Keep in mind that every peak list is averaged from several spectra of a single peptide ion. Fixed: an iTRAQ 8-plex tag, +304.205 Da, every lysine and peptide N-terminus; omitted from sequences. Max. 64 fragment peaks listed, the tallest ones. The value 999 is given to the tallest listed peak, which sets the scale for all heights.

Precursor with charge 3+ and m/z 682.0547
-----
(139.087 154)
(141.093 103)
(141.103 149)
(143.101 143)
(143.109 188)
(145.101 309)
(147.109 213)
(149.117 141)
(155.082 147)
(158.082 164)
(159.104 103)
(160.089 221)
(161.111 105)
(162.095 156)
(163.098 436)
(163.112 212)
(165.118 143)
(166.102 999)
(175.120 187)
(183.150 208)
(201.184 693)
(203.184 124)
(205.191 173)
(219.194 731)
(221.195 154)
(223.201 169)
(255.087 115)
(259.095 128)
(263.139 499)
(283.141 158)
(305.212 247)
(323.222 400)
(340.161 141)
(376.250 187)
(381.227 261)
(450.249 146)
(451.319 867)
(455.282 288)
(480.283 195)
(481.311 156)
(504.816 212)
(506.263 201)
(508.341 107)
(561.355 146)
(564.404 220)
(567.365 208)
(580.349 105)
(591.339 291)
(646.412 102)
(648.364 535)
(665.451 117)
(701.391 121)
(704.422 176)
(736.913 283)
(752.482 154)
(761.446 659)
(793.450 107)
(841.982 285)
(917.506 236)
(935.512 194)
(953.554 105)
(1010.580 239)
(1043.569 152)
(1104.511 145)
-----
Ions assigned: 305.212 tag ion, 376.250 b1+, 451.319 y1+, 564.404 y2+, 591.339 b4+, 648.364 b5+, 665.451 y3+, 752.482 y4+, 761.446 b6+, 917.506 b8-H2O+, 935.512 b8+, 953.554 y7+, 1010.580 y8+
ID: ATGGGLSSVGGGSSTIK (prob. 99%)
Molecular formula: C72[13C]14H150N24[15N]2O30
Calculated mass: 2043.1422 Da
Matched intensity: 26%
Residues the ladder does not order: T2-G4, G11-S13

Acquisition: The biological source of the sample is Escherichia coli. Fragmentation used: HCD.